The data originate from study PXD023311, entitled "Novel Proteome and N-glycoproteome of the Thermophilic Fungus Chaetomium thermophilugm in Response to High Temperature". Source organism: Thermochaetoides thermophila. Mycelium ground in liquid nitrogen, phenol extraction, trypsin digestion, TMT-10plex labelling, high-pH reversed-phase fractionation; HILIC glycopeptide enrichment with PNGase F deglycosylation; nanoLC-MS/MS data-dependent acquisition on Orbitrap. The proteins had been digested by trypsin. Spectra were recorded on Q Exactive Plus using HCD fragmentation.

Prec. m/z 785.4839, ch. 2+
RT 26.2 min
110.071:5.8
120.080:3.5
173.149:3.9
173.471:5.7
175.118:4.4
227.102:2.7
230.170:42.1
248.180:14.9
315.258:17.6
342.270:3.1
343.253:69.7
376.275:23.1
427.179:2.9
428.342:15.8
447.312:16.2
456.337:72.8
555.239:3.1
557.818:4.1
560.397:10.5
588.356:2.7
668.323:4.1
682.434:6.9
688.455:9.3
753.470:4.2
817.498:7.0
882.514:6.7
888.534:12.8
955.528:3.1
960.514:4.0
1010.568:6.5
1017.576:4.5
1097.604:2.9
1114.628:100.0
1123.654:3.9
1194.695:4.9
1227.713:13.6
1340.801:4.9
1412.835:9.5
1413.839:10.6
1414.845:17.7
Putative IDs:
1. [TMT6plex]-LIPEAEQLAK[TMT6plex] (99%)
Formula: C66[13C]8H126N14[15N]2O20
Protein: 26S proteasome regulatory subunit rpn5-like protein (CTHT_0014020, G0S1L4)
Protein positions: 19-28
Observed mass: 1568.953 Da
Fragment annotation: {"internal-PE": 227.102, "tag ion": 230.170, "a1": 315.258, "b1": 343.253, "y1": 376.275, "internal-PEAE": 427.179, "a2": 428.342, "y2": 447.312, "b2": 456.337, "internal-PEAEQ": 555.239, "y8^2": 557.818, "y3": 560.397, "internal-PEAEQL": 668.323, "b4": 682.434, "y4": 688.455, "b5": 753.470, "y5": 817.498, "b6": 882.514, "y6": 888.534, "b7": 1010.568, "y7": 1017.576, "y8-NH3": 1097.604, "y8": 1114.628, "b8": 1123.654, "b9": 1194.695, "y9": 1227.713}